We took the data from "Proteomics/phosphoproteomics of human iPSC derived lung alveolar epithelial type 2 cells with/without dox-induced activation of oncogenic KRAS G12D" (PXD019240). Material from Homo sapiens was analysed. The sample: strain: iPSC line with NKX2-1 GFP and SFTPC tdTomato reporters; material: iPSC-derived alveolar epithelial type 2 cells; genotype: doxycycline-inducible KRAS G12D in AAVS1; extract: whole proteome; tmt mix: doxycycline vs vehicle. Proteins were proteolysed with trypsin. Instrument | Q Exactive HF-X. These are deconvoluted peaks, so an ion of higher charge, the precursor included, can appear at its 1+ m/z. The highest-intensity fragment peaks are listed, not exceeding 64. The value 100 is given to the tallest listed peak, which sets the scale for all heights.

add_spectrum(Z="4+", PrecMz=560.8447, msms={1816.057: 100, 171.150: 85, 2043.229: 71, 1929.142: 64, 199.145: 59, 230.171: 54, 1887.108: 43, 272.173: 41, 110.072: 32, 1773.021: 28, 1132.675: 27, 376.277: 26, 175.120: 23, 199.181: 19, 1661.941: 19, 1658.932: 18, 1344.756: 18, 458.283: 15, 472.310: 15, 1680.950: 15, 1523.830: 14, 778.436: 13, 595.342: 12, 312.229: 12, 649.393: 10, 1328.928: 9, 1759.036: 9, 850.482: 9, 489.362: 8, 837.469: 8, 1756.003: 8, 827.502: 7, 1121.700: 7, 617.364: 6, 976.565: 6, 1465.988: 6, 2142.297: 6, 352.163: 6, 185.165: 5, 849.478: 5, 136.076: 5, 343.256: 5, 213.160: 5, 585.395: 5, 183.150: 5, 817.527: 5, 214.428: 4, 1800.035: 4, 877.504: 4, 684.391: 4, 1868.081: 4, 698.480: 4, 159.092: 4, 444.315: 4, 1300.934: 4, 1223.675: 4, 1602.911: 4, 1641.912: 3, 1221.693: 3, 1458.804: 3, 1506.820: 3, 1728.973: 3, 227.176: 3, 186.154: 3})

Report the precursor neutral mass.
2239.350 Da. Working: subtract the proton mass 1.00728 from the m/z, then multiply by 4.

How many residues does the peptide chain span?
Length: 16 residues.

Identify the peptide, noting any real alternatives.
VVLIGGK[TMT6plex]PDRVVEC[Carbamidomethyl]IK[TMT6plex]
Posterior probability: 99%
Alternatives: none

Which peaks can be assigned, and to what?
1816.057 → y(12)
171.150 → a(2)
1929.142 → y(13)
199.145 → b(2)
230.171 → tag ion
1132.675 → y(7)
376.277 → y(1)
199.181 → int. LI-28
1344.756 → y(9)
472.310 → int. GGK[TMT6plex]
778.436 → y(4)
312.229 → b(3)
649.393 → y(3)
1759.036 → y(11)
489.362 → y(2)
976.565 → y(6)
185.165 → int. VL-28
213.160 → int. VL
585.395 → int. IGGK[TMT6plex]
877.504 → y(5)
227.176 → int. LI